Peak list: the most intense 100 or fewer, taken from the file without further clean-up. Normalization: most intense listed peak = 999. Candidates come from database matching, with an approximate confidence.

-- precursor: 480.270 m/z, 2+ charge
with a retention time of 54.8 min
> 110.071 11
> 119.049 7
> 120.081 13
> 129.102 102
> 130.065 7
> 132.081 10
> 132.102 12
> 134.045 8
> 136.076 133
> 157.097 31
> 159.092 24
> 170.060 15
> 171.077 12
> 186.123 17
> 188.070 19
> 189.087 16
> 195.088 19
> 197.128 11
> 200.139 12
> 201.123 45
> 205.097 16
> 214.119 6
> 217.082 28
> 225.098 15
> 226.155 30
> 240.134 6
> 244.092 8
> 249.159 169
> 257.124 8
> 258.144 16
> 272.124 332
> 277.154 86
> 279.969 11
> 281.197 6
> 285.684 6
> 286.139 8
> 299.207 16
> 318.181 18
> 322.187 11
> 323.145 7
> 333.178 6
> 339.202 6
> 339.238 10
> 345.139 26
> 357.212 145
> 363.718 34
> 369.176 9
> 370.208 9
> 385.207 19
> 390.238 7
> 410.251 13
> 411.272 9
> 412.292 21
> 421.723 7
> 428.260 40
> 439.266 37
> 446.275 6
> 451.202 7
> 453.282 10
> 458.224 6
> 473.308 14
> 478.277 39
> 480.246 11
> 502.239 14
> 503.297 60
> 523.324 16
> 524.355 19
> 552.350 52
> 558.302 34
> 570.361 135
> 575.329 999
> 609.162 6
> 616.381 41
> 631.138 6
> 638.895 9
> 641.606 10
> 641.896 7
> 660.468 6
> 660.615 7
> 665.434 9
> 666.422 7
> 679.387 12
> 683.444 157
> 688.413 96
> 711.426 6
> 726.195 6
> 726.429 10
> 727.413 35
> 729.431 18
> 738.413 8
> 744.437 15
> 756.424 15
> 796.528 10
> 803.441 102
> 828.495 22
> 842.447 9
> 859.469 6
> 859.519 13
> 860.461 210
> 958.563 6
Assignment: VGDIPGVRF - near certain
Modifications: none; Chemical formula: C44H70N12O12; Theoretical neutral mass: 958.5236 Da; Explained intensity: 54%; Cleavages seen: 6 of 8; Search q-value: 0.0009; Source protein: Small ribosomal subunit protein uS12 (RPS23, P62266); Protein positions: 112-120; Organism: Homo sapiens; Order not fixed by the main ion series: G6-V7, R8-F9
Annotation: 322.187 [y(2)], 478.277 [y(4)], 575.329 [y(5)], 688.413 [y(6)], 803.441 [y(7)], 860.461 [y(8)], 157.097 [b(2)], 272.124 [b(3)], 385.207 [b(4)], 558.302 [y(5)-NH3], 842.447 [y(8)-H2O], 129.102 [a(2)], 357.212 [a(4)], 286.139 [internal GDI], 410.251 [internal PGVR], 120.081 [imm. F]
Likely also present: YILPKNVL [z=2] - 132.102 [y(1)], 277.154 [b(2)], 390.238 [b(3)], 473.308 [y(4)], 570.361 [y(5)], 683.444 [y(6)], 729.431 [b(6)], 796.528 [y(7)], 828.495 [b(7)]

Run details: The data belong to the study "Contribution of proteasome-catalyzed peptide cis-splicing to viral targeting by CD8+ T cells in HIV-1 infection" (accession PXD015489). The sample under study is from Homo sapiens. Conditions of this sample: strain: C8166; material: T cell line cells; treatment: uninfected; extract: HLA class I-bound peptides (W6/32 immunoprecipitation). Digestion protocol: none (no protease). What were the spectra measured on? Orbitrap Fusion Lumos.